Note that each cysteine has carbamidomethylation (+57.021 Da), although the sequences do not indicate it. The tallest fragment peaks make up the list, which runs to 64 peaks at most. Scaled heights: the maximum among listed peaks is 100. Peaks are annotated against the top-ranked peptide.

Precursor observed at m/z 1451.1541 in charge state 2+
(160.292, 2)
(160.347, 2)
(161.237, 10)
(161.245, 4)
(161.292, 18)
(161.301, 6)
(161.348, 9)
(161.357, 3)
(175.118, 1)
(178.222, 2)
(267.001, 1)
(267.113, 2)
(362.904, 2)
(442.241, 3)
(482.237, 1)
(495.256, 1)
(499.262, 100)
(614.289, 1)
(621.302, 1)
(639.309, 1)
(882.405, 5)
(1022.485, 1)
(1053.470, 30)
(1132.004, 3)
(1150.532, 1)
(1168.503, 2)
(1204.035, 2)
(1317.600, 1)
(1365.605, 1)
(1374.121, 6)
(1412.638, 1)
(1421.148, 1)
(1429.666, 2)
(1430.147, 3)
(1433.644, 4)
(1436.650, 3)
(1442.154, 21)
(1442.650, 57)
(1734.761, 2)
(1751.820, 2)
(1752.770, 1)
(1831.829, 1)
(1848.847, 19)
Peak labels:
175.118	y(1) +R
442.241	y(4) +PP(ox)G
499.262	y(5) +G
614.289	y(6) +D
882.405	y(9) +PGN
1053.470	y(11) +GN
1168.503	y(12) +D
1132.004	y(24)^2+
1204.035	y(26)^2+ +GS
1317.600	y(29)^2+ +GAV
1374.121	y(30)^2+ +P(ox)
495.256	b(6)
639.309	b(8) +GS
1022.485	b(12)
1848.847	b(21)
482.237	y(5)-17
1365.605	y(30)-17^2+
621.302	b(8)-18
1831.829	b(21)-17
1442.154	precursor-18^2+
1442.650	precursor-17^2+
Rank 1: GPP(ox)GAVGSP(ox)GVNGAP(ox)GEAGRDGNPGNDGPP(ox)GR
ID confidence: very weak
Lower-ranked matches: none found

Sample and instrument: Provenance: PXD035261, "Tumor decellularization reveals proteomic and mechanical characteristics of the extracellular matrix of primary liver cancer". Sample: Homo sapiens. Digestion enzyme: trypsin. Precursors were fragmented using HCD; instrument: Orbitrap Fusion Lumos.